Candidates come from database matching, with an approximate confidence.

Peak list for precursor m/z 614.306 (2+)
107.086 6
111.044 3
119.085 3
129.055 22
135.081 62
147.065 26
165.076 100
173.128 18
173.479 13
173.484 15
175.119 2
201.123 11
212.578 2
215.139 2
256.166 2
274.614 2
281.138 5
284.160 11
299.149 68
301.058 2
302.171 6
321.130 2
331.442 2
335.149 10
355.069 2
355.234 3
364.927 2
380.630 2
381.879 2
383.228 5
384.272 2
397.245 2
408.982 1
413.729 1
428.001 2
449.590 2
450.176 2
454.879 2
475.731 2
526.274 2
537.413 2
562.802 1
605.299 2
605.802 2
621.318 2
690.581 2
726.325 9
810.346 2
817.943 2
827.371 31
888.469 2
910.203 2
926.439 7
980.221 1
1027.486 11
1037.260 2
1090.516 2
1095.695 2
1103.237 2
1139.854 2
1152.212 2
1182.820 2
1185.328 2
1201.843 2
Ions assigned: 175.119 [y1 +R], 335.149 [y2 +C(cam)], 450.176 [y3 +D], 726.325 [y5 +LY], 827.371 [y6 +T], 926.439 [y7 +V], 1027.486 [y8 +T], 201.123 [b2 +SL], 302.171 [b3 +T], 810.346 [y6-17], 284.160 [b3-18], 383.228 [b4-18], 173.128 [a2], 605.299 [precursor-18(2+)], 605.802 [precursor-18(2+) M+1]
Ranking:
1) SLTVTLYDC(cam)R, secure
Calculated monoisotopic mass: 1226.5965 Da; Matched intensity: 25%; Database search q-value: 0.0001; Measured neutral mass: 1226.597 Da; Residues whose order the peaks leave open: S1-L2, L6-Y7

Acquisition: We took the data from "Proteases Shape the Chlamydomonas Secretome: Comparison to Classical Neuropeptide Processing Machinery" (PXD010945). In terms of species, the sample is from Chlamydomonas reinhardtii. Experimental condition: material: soluble secretome of mating gametes; extract: SDS-PAGE gel slice, tryptic digest. Cleaved with trypsin. The fragmentation method was HCD, and the measurements were made on Orbitrap Fusion.